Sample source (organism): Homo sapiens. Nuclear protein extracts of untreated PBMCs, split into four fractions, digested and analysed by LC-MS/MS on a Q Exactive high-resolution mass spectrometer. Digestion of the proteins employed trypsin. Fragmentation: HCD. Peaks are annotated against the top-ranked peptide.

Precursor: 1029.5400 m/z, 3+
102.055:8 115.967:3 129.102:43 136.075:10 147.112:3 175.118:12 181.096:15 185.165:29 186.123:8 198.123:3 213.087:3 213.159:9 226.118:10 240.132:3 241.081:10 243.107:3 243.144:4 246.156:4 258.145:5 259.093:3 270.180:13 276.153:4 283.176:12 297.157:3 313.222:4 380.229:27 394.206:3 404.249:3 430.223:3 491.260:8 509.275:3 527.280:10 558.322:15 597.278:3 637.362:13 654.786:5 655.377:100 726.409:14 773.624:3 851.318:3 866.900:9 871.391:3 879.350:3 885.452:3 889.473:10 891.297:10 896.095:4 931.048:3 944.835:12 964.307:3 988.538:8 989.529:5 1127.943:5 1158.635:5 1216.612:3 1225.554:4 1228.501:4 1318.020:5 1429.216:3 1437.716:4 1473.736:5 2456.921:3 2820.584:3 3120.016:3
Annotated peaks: 102.055 is E immonium; 129.102 is y1-H2O; 136.075 is Y immonium; 147.112 is y1; 185.165 is a2; 186.123 is internal GK; 213.159 is b2; 241.081 is internal EE-H2O; 243.107 is internal NQ; 243.144 is internal NK; 258.145 is y2-H2O; 259.093 is internal EE; 270.180 is b3; 276.153 is y2; 283.176 is b6-H2O^2+; 380.229 is internal PPGK; 404.249 is y3; 558.322 is y5; 637.362 is y6-H2O; 655.377 is y6; 726.409 is y7; 889.473 is y8; 988.538 is y9; 1158.635 is y11
Candidate sequences:
1) VIGANKNQEEEKSGKWEGLVYAPPGKEK as its M+1 isotope, probability 0.70
2) VIGAN(deam)KNQEEEKSGKWEGLVYAPPGKEK, probability 0.10
3) VIGANKN(deam)QEEEKSGKWEGLVYAPPGKEK, probability 0.05
4) VIGANKNQ(deam)EEEKSGKWEGLVYAPPGKEK, probability 0.05
Species: Homo sapiens